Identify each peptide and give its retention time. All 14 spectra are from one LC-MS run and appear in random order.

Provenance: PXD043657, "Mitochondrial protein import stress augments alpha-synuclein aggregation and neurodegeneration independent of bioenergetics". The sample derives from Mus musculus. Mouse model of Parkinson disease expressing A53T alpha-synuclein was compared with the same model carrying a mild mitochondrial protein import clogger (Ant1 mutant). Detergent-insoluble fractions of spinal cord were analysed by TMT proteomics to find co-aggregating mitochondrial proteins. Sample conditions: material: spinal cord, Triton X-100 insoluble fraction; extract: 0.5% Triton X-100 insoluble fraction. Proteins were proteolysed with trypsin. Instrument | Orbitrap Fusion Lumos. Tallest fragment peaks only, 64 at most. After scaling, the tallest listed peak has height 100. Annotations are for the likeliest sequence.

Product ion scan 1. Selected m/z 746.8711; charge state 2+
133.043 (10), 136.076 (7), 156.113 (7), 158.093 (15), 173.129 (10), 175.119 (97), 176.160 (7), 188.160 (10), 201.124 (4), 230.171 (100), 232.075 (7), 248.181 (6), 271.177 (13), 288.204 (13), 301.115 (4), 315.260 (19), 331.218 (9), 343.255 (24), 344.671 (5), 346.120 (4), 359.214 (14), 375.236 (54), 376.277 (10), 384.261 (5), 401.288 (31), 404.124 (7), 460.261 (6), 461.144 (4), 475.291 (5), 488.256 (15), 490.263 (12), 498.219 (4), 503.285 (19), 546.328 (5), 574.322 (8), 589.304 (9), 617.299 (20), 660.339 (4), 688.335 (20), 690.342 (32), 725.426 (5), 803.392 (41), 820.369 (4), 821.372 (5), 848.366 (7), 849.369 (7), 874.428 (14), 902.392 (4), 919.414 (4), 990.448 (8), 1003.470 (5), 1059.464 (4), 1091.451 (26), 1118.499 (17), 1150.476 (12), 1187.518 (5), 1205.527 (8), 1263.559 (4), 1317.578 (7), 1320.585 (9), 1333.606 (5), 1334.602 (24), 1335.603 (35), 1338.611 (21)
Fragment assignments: 175.119 -> y1 +R; 288.204 -> y2 +L; 375.236 -> y3 +S; 490.263 -> y4 +D; 690.342 -> y6 +AE; 919.414 -> y8 +ND; 990.448 -> y9 +A; 1150.476 -> y10 +C[+57.0215]; 343.255 -> b1 +[+229.1629]-L; 503.285 -> b2 +C[+57.0215]; 574.322 -> b3 +A; 803.392 -> b5 +ND; 874.428 -> b6 +A; 1003.470 -> b7 +E; 1118.499 -> b8 +D; 1205.527 -> b9 +S; 158.093 -> y1-NH3; 271.177 -> y2-NH3; 902.392 -> y8-NH3; 1187.518 -> b9-H2O; 315.260 -> a1; 475.291 -> a2; 546.328 -> a3; 173.129 -> SL-CO internal; 201.124 -> SL internal; 232.075 -> C[+57.0215]A internal; 301.115 -> AND internal; 346.120 -> C[+57.0215]AN internal; 461.144 -> C[+57.0215]AND internal; 133.043 -> immonium C(cam); 230.171 -> cleaved tag
Peptide: [+229.1629]-LC[+57.0215]ANDAEDSLR
Estimated probability: 99%
RT (min): 66.7

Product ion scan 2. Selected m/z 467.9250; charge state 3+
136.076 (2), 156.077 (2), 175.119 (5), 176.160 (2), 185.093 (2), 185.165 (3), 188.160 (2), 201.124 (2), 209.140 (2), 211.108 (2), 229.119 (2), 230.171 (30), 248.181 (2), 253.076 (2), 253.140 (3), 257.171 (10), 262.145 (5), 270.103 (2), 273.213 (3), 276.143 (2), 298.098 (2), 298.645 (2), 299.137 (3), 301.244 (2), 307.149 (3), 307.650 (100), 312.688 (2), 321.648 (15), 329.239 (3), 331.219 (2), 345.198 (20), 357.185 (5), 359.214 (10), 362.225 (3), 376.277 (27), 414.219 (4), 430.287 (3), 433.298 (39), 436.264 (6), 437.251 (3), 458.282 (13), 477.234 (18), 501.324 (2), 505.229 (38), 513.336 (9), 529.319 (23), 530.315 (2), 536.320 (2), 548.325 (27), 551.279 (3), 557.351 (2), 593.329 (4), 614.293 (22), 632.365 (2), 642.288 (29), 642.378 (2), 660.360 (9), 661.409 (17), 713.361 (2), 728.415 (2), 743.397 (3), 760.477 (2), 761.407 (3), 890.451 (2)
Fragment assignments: 376.277 -> y1 +K[+229.1629]; 433.298 -> y2 +G; 548.325 -> y3 +D; 661.409 -> y4 +I; 760.477 -> y5 +V; 345.198 -> b1 +[+229.1629]-D; 505.229 -> b2 +C[+57.0215]; 642.288 -> b3 +H; 321.648 -> b3²⁺; 530.315 -> y3-H2O; 477.234 -> a2; 614.293 -> a3; 201.124 -> ID-CO internal; 229.119 -> ID internal; 270.103 -> C[+57.0215]H-CO internal; 298.098 -> C[+57.0215]H internal; 230.171 -> cleaved tag
Peptide: [+229.1629]-DC[+57.0215]HVIDGK[+229.1629]
Estimated probability: 99%
Further peaks fit a co-eluting peptide: [+229.1629]-EVAMTEHK[+229.1629] [z=3] - 458.282 -> b2; 513.336 -> y2; 529.319 -> b3; 642.378 -> y3; 660.360 -> b4; 761.407 -> b5; 890.451 -> b6
RT (min): 43.9

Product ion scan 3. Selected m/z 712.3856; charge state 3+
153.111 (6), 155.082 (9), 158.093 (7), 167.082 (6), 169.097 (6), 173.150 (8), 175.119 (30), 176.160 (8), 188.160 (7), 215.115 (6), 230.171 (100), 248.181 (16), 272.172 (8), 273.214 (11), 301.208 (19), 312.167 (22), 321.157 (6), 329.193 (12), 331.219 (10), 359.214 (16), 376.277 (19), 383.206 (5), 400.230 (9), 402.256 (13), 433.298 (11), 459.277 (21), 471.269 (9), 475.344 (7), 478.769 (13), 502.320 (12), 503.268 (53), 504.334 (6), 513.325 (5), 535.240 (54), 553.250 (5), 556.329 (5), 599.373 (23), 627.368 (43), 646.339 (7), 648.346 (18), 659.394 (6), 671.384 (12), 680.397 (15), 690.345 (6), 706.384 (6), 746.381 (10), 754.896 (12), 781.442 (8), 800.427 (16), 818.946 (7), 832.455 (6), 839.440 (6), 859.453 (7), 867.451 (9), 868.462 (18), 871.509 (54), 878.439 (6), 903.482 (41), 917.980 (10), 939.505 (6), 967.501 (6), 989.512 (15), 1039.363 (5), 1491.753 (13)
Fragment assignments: 175.119 -> y1 +R; 329.193 -> y3 +PG; 400.230 -> y4 +A; 471.269 -> y5 +A; 671.384 -> y7 +TV; 800.427 -> y8 +E; 478.769 -> y9²⁺ +R; 754.896 -> y15²⁺; 867.451 -> y18²⁺ +GPA; 917.980 -> y19²⁺ +T; 301.208 -> b1 +[+229.1629]-A; 402.256 -> b2 +T; 459.277 -> b3 +G; 556.329 -> b4 +P; 627.368 -> b5 +A; 781.442 -> b7 +PG; 868.462 -> b16²⁺; 158.093 -> y1-NH3; 215.115 -> y2-NH3; 312.167 -> y3-NH3; 383.206 -> y4-NH3; 939.505 -> y9-NH3; 1491.753 -> y15-NH3; 746.381 -> y15-NH3²⁺; 859.453 -> b16-H2O²⁺; 273.214 -> a1; 599.373 -> a5; 706.384 -> p-H2O³⁺; 230.171 -> cleaved tag
Peptide: [+229.1629]-ATGPAPGPSVDRETVAAPGR
Estimated probability: 99%
RT (min): 56.5

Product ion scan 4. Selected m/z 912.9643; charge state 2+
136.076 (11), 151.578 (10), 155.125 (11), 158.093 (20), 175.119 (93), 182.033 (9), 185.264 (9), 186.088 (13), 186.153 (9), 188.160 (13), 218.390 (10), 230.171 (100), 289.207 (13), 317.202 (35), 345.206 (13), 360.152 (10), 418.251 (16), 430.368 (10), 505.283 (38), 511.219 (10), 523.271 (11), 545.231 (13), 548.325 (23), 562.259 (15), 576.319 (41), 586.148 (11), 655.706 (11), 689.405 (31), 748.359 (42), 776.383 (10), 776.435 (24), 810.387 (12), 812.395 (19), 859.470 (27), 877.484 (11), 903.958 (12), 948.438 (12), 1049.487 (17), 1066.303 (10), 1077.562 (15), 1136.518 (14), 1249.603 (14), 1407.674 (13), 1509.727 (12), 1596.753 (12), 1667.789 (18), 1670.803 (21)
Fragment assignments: 175.119 -> y1 +R; 562.259 -> y5; 748.359 -> y7 +SV; 948.438 -> y9 +AE; 1049.487 -> y10 +T; 1136.518 -> y11 +S; 1249.603 -> y12 +L; 1407.674 -> y14 +SA; 317.202 -> b1 +[+229.1629]-S; 418.251 -> b2 +T; 505.283 -> b3 +S; 576.319 -> b4 +A; 689.405 -> b5 +L; 776.435 -> b6 +S; 877.484 -> b7 +T; 1077.562 -> b9 +AE; 158.093 -> y1-NH3; 360.152 -> y3-NH3; 545.231 -> y5-NH3; 859.470 -> b7-H2O; 289.207 -> a1; 548.325 -> a4; 903.958 -> p-H2O²⁺; 186.088 -> GQ internal; 230.171 -> cleaved tag
Peptide: [+229.1629]-STSALSTAESVGQSDR
Estimated probability: 99%
RT (min): 63.6

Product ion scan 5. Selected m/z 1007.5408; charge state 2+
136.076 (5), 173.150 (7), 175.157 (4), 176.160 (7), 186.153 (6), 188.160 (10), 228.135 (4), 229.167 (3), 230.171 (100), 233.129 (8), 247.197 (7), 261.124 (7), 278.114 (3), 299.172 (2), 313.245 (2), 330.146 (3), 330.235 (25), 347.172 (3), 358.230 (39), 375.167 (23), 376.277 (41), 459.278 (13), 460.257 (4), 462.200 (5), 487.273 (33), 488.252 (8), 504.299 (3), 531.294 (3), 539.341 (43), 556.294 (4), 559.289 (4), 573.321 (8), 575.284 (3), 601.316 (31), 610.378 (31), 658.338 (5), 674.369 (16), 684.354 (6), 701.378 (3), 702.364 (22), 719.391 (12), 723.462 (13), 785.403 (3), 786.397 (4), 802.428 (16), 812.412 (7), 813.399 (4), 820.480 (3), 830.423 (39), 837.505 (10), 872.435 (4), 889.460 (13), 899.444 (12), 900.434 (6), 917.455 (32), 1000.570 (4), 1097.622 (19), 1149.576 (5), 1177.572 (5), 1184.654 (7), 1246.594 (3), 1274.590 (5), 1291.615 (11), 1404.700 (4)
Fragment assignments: 376.277 -> y1 +K[+229.1629]; 539.341 -> y2 +Y; 610.378 -> y3 +A; 723.462 -> y4 +L; 837.505 -> y5 +N; 1000.570 -> y6 +Y; 1097.622 -> y7 +P; 1184.654 -> y8 +S; 358.230 -> b1 +[+229.1629]-Q; 487.273 -> b2 +E; 601.316 -> b3 +N; 702.364 -> b4 +T; 830.423 -> b5 +Q; 917.455 -> b6 +S; 1177.572 -> b8 +PY; 1291.615 -> b9 +N; 1404.700 -> b10 +L; 820.480 -> y5-NH3; 684.354 -> b4-H2O; 812.412 -> b5-H2O; 813.399 -> b5-NH3; 899.444 -> b6-H2O; 900.434 -> b6-NH3; 1274.590 -> b9-NH3; 330.235 -> a1; 459.278 -> a2; 573.321 -> a3; 674.369 -> a4; 802.428 -> a5; 889.460 -> a6; 1149.576 -> a8; 228.135 -> NL internal; 233.129 -> PY-CO internal; 261.124 -> PY internal; 278.114 -> YN internal; 299.172 -> NLA internal; 375.167 -> PYN internal; 462.200 -> SPYN internal; 488.252 -> PYNL internal; 559.289 -> PYNLA internal; 136.076 -> immonium Y; 230.171 -> cleaved tag
Peptide: [+229.1629]-QENTQSPYNLAYK[+229.1629]
Estimated probability: 99%
RT (min): 80.0

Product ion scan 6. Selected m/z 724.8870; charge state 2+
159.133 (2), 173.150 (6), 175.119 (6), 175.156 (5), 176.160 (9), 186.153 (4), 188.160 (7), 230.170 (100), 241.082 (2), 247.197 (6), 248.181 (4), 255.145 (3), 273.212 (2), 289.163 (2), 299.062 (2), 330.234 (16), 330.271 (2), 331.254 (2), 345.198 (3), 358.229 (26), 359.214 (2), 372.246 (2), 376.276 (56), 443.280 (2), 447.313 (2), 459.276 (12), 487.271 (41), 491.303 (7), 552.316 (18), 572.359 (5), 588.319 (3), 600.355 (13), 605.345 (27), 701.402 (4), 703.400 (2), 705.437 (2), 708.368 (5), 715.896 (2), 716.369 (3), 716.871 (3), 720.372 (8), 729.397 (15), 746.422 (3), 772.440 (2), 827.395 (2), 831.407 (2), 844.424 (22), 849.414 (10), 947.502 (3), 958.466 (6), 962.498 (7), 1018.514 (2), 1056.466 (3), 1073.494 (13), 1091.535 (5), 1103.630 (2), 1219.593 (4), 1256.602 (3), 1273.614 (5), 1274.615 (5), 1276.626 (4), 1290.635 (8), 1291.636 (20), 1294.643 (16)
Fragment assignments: 376.276 -> y1 +K[+229.1629]; 491.303 -> y2 +D; 605.345 -> y3 +N; 720.372 -> y4 +D; 849.414 -> y5 +E; 962.498 -> y6 +L; 1091.535 -> y7 +E; 358.229 -> b1 +[+229.1629]-Q; 487.271 -> b2 +E; 600.355 -> b3 +L; 729.397 -> b4 +E; 844.424 -> b5 +D; 958.466 -> b6 +N; 1073.494 -> b7 +D; 588.319 -> y3-NH3; 831.407 -> y5-H2O; 827.395 -> b5-NH3; 1056.466 -> b7-NH3; 330.234 -> a1; 459.276 -> a2; 572.359 -> a3; 701.402 -> a4; 716.369 -> p-NH3²⁺; 230.170 -> cleaved tag; 716.871 -> p-NH3²⁺ M+1
Peptide: [+229.1629]-QELEDNDK[+229.1629]
Estimated probability: 99%
RT (min): 44.0

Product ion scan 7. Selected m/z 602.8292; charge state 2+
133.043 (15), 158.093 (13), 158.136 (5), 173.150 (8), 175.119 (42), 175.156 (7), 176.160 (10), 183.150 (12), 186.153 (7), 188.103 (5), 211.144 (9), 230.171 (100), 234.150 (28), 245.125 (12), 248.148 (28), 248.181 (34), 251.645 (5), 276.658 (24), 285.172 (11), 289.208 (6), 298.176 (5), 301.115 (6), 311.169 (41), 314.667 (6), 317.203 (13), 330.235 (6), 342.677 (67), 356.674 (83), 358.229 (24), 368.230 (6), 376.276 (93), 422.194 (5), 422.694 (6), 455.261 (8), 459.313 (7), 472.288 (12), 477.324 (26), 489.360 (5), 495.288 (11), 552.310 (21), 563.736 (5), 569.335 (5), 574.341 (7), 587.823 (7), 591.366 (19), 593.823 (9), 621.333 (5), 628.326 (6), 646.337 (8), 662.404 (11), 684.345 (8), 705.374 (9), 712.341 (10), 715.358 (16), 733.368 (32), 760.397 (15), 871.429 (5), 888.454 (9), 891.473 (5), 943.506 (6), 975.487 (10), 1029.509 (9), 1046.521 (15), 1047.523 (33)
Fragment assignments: 175.119 -> y1 +R; 472.288 -> y4 +PLS; 760.397 -> y8; 888.454 -> y9 +Q; 317.203 -> b1 +[+229.1629]-S; 646.337 -> b5; 733.368 -> b6 +S; 943.506 -> b8 +PL; 158.093 -> y1-NH3; 245.125 -> y2-NH3; 455.261 -> y4-NH3; 871.429 -> y9-NH3; 628.326 -> b5-H2O; 715.358 -> b6-H2O; 289.208 -> a1; 705.374 -> a6; 593.823 -> p-H2O²⁺; 230.171 -> cleaved tag
Peptide: [+229.1629]-SQGGSSPLSR
Estimated probability: 99%
Further peaks fit a co-eluting peptide: [+229.1629]-QHGC[+57.0215]MANDANTK[+229.1629] [z=3] - 376.276 -> y1; 477.324 -> y2; 495.288 -> b2; 552.310 -> b3; 591.366 -> y3; 662.404 -> y4; 712.341 -> b4; 891.473 -> y6
RT (min): 22.9

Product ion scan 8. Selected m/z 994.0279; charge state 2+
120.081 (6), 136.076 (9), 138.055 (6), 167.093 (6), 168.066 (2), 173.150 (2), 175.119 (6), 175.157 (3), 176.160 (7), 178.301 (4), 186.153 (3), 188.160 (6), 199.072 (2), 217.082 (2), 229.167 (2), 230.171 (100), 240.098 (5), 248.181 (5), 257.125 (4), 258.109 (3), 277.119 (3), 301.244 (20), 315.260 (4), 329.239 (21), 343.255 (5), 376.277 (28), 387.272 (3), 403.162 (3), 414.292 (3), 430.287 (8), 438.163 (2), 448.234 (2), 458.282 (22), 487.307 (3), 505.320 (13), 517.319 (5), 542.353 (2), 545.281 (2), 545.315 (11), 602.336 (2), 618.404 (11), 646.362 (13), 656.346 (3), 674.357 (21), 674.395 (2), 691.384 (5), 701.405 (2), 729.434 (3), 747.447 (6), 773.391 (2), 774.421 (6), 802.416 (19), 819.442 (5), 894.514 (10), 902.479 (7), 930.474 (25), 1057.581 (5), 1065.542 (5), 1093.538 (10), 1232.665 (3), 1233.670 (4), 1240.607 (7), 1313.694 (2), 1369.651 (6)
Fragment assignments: 376.277 -> y1 +K[+229.1629]; 505.320 -> y2 +E; 618.404 -> y3 +I; 747.447 -> y4 +E; 894.514 -> y5 +F; 1057.581 -> y6 +Y; 1313.694 -> y8 +QQ; 329.239 -> b1 +[+229.1629]-V; 458.282 -> b2 +E; 545.315 -> b3 +S; 674.357 -> b4 +E; 802.416 -> b5 +Q; 930.474 -> b6 +Q; 1093.538 -> b7 +Y; 1240.607 -> b8 +F; 1369.651 -> b9 +E; 487.307 -> y2-H2O; 729.434 -> y4-H2O; 656.346 -> b4-H2O; 301.244 -> a1; 430.287 -> a2; 517.319 -> a3; 646.362 -> a4; 774.421 -> a5; 902.479 -> a6; 1065.542 -> a7; 199.072 -> ES-H2O internal; 217.082 -> ES internal; 240.098 -> EQ-H2O internal; 257.125 -> QQ internal; 258.109 -> EQ internal; 277.119 -> FE internal; 120.081 -> immonium F; 136.076 -> immonium Y; 230.171 -> cleaved tag
Peptide: [+229.1629]-VESEQQYFEIEK[+229.1629]
Estimated probability: 99%
RT (min): 93.2

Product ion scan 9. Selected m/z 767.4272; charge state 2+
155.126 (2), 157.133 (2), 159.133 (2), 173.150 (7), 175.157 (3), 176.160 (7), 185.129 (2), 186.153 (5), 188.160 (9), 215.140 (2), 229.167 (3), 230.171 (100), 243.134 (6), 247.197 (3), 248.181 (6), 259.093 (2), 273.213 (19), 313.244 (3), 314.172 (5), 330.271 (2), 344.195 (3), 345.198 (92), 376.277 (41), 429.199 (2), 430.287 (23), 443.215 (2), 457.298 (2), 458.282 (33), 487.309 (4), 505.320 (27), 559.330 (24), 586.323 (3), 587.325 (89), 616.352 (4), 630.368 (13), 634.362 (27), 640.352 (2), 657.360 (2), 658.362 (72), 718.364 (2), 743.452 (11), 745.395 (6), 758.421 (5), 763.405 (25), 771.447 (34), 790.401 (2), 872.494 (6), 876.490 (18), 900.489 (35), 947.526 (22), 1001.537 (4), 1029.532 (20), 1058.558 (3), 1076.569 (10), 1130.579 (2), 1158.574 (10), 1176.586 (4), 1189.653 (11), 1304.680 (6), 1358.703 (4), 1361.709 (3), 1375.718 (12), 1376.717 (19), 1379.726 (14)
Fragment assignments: 376.277 -> y1 +K[+229.1629]; 505.320 -> y2 +E; 634.362 -> y3 +E; 763.405 -> y4 +E; 876.490 -> y5 +L; 947.526 -> y6 +A; 1076.569 -> y7 +E; 1189.653 -> y8 +L; 345.198 -> b1 +[+229.1629]-D; 458.282 -> b2 +L; 587.325 -> b3 +E; 658.362 -> b4 +A; 771.447 -> b5 +L; 900.489 -> b6 +E; 1029.532 -> b7 +E; 1158.574 -> b8 +E; 487.309 -> y2-H2O; 616.352 -> y3-H2O; 745.395 -> y4-H2O; 1058.558 -> y7-H2O; 586.323 -> y8-H2O²⁺; 640.352 -> b4-H2O; 430.287 -> a2; 559.330 -> a3; 630.368 -> a4; 743.452 -> a5; 872.494 -> a6; 1001.537 -> a7; 1130.579 -> a8; 758.421 -> p-H2O²⁺; 157.133 -> AL-CO internal; 185.129 -> AL internal; 215.140 -> LE-CO internal; 243.134 -> LE internal; 259.093 -> EE internal; 314.172 -> LEA internal; 443.215 -> EALE internal; 230.171 -> cleaved tag
Peptide: [+229.1629]-DLEALEEEK[+229.1629]
Estimated probability: 99%
RT (min): 90.1

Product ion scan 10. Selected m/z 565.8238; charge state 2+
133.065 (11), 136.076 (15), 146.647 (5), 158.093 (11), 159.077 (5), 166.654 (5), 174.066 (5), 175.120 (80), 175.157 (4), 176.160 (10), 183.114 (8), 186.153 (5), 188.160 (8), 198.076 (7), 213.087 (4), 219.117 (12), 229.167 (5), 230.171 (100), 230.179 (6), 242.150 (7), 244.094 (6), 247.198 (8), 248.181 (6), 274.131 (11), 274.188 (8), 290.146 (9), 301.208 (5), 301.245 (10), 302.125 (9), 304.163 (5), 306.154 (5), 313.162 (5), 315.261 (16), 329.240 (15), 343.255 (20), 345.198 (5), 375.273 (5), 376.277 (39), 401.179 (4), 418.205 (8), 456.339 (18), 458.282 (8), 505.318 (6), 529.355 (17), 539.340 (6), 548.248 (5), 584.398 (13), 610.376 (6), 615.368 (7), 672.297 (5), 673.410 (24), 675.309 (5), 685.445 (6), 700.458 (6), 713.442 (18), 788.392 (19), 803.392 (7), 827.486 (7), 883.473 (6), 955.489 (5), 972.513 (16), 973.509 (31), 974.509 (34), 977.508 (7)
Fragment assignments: 175.120 -> y1 +R; 304.163 -> y2 +E; 418.205 -> y3 +N; 274.131 -> y4²⁺ +E; 675.309 -> y5 +Q; 788.392 -> y6 +I; 343.255 -> b1 +[+229.1629]-I; 456.339 -> b2 +I; 584.398 -> b3 +Q; 713.442 -> b4 +E; 827.486 -> b5 +N; 158.093 -> y1-NH3; 401.179 -> y3-NH3; 315.261 -> a1; 685.445 -> a4; 230.171 -> cleaved tag
Peptide: [+229.1629]-IIQENER
Estimated probability: 99%
RT (min): 40.1

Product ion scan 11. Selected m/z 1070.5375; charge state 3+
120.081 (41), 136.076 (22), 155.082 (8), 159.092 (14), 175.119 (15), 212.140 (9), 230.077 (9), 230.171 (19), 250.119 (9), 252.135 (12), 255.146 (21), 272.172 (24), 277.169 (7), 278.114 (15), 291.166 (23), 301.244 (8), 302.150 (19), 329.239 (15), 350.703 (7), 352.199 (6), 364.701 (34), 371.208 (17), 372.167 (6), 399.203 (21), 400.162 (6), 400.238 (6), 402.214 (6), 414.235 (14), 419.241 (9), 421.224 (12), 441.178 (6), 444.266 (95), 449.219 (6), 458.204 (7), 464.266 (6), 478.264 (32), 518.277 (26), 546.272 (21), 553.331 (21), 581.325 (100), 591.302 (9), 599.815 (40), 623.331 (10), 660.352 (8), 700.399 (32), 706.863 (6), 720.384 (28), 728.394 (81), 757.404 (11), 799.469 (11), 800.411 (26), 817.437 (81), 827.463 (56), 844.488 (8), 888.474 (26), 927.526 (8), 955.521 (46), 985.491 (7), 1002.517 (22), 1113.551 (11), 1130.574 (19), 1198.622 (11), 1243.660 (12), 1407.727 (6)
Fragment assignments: 175.119 -> y1 +R; 272.172 -> y2 +P; 419.241 -> y3 +F; 623.331 -> y5 +GF; 720.384 -> y6 +P; 817.437 -> y7 +P; 888.474 -> y8 +A; 1002.517 -> y9 +N; 1130.574 -> y10 +Q; 1243.660 -> y11 +L; 329.239 -> b1 +[+229.1629]-V; 444.266 -> b2 +D; 581.325 -> b3 +H; 291.166 -> b3²⁺; 728.394 -> b4 +F; 364.701 -> b4²⁺; 827.463 -> b5 +V; 414.235 -> b5²⁺; 955.521 -> b6 +Q; 478.264 -> b6²⁺; 1198.622 -> b8 +WG; 599.815 -> b8²⁺; 706.863 -> b10²⁺ +VD; 255.146 -> y2-NH3; 402.214 -> y3-NH3; 800.411 -> y7-NH3; 985.491 -> y9-NH3; 1113.551 -> y10-NH3; 591.302 -> b8-NH3²⁺; 301.244 -> a1; 553.331 -> a3; 700.399 -> a4; 799.469 -> a5; 927.526 -> a6; 155.082 -> PG internal; 230.077 -> DN internal; 250.119 -> NY-CO internal; 252.135 -> PPG internal; 278.114 -> NY internal; 302.150 -> PGF internal; 372.167 -> QWG internal; 399.203 -> PPGF internal; 400.162 -> DHF internal; 441.178 -> YNY internal; 449.219 -> PGFF internal; 458.204 -> WGVD internal; 546.272 -> PPGFF internal; 120.081 -> immonium F; 136.076 -> immonium Y; 159.092 -> immonium W; 230.171 -> cleaved tag
Peptide: [+229.1629]-VDHFVQWGVDNYNYLQNAPPGFFPR
Estimated probability: 99%
RT (min): 118.5

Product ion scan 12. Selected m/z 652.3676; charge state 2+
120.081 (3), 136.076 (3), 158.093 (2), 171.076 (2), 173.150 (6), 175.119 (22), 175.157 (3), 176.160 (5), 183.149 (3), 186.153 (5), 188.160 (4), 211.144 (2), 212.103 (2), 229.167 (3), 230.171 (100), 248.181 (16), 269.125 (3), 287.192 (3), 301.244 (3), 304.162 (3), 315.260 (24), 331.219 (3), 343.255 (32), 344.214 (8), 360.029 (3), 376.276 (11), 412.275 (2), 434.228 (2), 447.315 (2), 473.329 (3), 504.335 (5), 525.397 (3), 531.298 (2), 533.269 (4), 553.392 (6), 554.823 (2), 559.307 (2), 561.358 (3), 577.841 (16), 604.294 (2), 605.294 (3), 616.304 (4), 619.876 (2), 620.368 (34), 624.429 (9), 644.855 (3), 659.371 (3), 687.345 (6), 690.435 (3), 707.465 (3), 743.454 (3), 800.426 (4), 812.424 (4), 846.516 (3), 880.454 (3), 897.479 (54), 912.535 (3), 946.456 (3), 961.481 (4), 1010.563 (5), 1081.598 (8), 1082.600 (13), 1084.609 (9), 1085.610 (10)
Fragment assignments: 175.119 -> y1 +R; 304.162 -> y2 +E; 533.269 -> y4 +QT; 961.481 -> y8; 343.255 -> b1 +[+229.1629]-L; 553.392 -> b3 +PL; 624.429 -> b4 +A; 158.093 -> y1-NH3; 616.304 -> y5-CH4SO; 687.345 -> y6-CH4SO; 800.426 -> y7-CH4SO; 897.479 -> y8-CH4SO; 707.465 -> b5-CH4SO; 315.260 -> a1; 525.397 -> a3; 620.368 -> p-CH4SO²⁺; 230.171 -> cleaved tag
Peptide: [+229.1629]-LPLAM[+15.9949]QTER
Estimated probability: 99%
RT (min): 66.7

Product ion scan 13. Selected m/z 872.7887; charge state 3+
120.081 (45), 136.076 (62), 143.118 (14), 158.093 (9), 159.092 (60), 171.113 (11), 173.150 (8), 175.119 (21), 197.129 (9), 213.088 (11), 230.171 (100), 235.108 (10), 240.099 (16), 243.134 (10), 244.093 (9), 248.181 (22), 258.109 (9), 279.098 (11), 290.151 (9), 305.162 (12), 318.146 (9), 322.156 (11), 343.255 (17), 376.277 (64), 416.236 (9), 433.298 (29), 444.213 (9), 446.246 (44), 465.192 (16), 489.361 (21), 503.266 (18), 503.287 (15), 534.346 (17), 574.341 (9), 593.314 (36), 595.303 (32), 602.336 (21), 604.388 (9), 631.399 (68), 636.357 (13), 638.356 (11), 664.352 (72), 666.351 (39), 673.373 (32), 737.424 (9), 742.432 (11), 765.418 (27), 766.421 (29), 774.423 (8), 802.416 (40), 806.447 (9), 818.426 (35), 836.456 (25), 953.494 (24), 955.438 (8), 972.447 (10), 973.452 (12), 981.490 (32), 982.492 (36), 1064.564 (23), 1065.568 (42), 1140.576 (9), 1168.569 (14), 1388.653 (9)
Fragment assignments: 376.277 -> y1 +K[+229.1629]; 433.298 -> y2 +G; 534.346 -> y3 +T; 631.399 -> y4 +P; 446.246 -> b2 +[+229.1629]-TD; 593.314 -> b3 +F; 664.352 -> b4 +A; 818.426 -> b6 +PG; 981.490 -> b7 +Y; 742.432 -> y5-NH3; 636.357 -> a4; 953.494 -> a7; 318.146 -> PGY internal; 120.081 -> immonium F; 136.076 -> immonium Y; 159.092 -> immonium W; 230.171 -> cleaved tag; 982.492 -> b7 M+1
Peptide: [+229.1629]-TDFAPGYWYGIELDQPTGK[+229.1629]
Estimated probability: 99%
RT (min): 118.4

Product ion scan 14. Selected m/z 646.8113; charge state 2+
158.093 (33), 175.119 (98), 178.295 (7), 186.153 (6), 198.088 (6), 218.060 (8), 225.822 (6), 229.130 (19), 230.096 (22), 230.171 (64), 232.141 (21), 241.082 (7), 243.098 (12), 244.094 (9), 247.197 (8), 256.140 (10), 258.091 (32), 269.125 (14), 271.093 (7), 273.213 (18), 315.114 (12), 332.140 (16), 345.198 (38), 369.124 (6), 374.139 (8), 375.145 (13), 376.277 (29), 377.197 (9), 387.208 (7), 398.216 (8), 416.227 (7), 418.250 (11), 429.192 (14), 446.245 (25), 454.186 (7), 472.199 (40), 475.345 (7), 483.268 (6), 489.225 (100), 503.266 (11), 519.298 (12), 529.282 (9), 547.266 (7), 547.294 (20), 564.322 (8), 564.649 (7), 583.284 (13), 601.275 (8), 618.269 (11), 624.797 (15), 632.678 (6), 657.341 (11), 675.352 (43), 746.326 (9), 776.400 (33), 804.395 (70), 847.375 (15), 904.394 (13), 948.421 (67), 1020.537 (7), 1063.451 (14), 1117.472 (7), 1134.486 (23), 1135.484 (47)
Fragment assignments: 175.119 -> y1 +R; 232.141 -> y2 +G; 489.225 -> y4 +PC[+57.0215]; 618.269 -> y5 +E; 746.326 -> y6 +Q; 847.375 -> y7 +T; 948.421 -> y8 +T; 345.198 -> b1 +[+229.1629]-D; 446.245 -> b2 +T; 547.294 -> b3 +T; 675.352 -> b4 +Q; 804.395 -> b5 +E; 158.093 -> y1-NH3; 375.145 -> y3-NH3; 472.199 -> y4-NH3; 529.282 -> b3-H2O; 657.341 -> b4-H2O; 418.250 -> a2; 519.298 -> a3; 776.400 -> a5; 218.060 -> C[+57.0215]G internal; 230.096 -> PC[+57.0215]-CO internal; 258.091 -> PC[+57.0215] internal; 315.114 -> PC[+57.0215]G internal; 230.171 -> cleaved tag
Peptide: [+229.1629]-DTTQEPC[+57.0215]GR
Estimated probability: 99%
RT (min): 15.1